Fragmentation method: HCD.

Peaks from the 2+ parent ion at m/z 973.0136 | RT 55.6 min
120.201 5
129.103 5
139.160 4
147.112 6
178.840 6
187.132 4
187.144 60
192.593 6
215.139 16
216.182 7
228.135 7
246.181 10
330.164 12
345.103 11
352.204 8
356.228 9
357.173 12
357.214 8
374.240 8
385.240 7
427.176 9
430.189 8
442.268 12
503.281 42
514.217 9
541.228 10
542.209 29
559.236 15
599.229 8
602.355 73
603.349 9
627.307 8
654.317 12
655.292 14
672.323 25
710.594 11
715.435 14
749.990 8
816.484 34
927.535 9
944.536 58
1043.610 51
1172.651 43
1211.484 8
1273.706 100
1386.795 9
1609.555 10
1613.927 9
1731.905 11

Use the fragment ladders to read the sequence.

Charge 2+ and m/z 973.0136 put the neutral mass of the precursor at 1944.013 Da.

y ladder from the C-terminus, baseline water + proton = 19.018:
y1 147.112: +128.094 = K
y2 246.181: +99.069 = V
y3 374.240: +128.059 = Q
y4 503.281: +129.041 = E
y5 602.355: +99.074 = V
y6 715.435: +113.080 = L/I
y7 816.484: +101.049 = T
y8 944.536: +128.052 = Q
y9 1043.610: +99.074 = V
y10 1172.651: +129.041 = E
y11 1273.706: +101.055 = T
y12 1386.795: +113.089 = L/I
MH+ exceeds the last y ion by 558.22, corresponding to residues left unassigned

Starting from a proton (1.007), the b series reads from the N-terminus:
b2 215.139: +214.132 = a gap (could be L/I + T, in either order)
b3 330.164: +115.025 = D
b5 559.236: +229.072 = a gap (could be D + N, in either order)
b6 672.323: +113.087 = L/I

What the steps support is {214.132}D{229.072}LTEVQTLVEQVK; they leave the rest open. L = Leu or Ile.

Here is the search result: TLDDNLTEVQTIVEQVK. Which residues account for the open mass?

214.132 Da is TL, whose residues add up to 214.132.
229.072 Da is DN, whose residues add up to 229.070.
Whole peptide: calculated 1944.005 Da, measured 1944.013.

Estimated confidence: 0.99
Identified fragments: 1273.706 [y11], 602.355 [y5], 187.144 [a2], 944.536 [y8], 1043.610 [y9], 1172.651 [y10], 503.281 [y4], 816.484 [y7], 542.209 [b5-NH3], 672.323 [b6], 215.139 [b2], 559.236 [b5], 715.435 [y6], 655.292 [b6-NH3], 330.164 [b3], 442.268 [int VQTI], 654.317 [b6-H2O], 345.103 [int DDN], 541.228 [b5-H2O], 246.181 [y2], 356.228 [y3-H2O], 427.176 [b4-H2O], 1386.795 [y12], 357.214 [y3-NH3], 374.240 [y3], 228.135 [int NL], 147.112 [y1], 129.103 [y1-H2O]